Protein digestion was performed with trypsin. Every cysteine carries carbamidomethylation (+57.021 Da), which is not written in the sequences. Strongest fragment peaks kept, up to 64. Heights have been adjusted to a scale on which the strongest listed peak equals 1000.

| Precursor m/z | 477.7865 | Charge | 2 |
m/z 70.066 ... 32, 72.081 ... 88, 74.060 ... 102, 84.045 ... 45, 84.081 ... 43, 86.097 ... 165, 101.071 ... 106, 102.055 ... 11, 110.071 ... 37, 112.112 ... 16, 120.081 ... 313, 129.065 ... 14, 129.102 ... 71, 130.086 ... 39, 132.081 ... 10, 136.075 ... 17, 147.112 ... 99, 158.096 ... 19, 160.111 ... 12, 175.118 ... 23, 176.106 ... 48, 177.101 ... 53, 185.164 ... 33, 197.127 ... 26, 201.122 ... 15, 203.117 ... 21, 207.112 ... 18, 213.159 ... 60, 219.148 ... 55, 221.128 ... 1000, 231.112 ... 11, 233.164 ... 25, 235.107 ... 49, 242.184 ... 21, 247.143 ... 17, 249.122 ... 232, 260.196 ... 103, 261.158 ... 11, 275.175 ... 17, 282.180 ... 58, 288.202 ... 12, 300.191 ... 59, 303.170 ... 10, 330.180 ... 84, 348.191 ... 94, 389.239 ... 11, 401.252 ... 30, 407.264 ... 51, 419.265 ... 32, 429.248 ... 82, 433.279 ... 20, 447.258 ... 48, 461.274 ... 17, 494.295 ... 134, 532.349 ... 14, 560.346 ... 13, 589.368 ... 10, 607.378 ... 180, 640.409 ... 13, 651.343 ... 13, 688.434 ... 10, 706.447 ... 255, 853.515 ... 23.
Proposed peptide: TFVLSFIK (confidence 0.99)
Mods: none
Molecular formula: C48H75N9O11
Theoretical neutral mass: 953.5586 Da
Precursor error: -0.2 ppm
Share of listed intensity explained: 83%
Backbone bonds with an ion: 7 of 7
Measured neutral mass: 953.558 Da
Ions assigned: 72.081 imm. V, 74.060 a1, 84.081 imm. K-17, 86.097 imm. L/I, 120.081 imm. F, 129.102 y1-18, 130.086 y1-17, 147.112 y1, 185.164 int(VL-28), 201.122 int(LS), 207.112 int(SF-28), 213.159 int(VL), 219.148 int(FV-28), 221.128 a2, 231.112 b2-18, 233.164 int(FI-28), 235.107 int(SF), 242.184 y2-18, 247.143 int(FV), 249.122 b2, 260.196 y2, 261.158 int(FI), 282.180 int(VLS-18), 300.191 int(VLS), 330.180 b3-18, 348.191 b3, 407.264 y3, 433.279 a4, 447.258 int(FVLS), 461.274 b4, 494.295 y4, 589.368 y5-18, 607.378 y5, 688.434 y6-18, 706.447 y6, 853.515 y7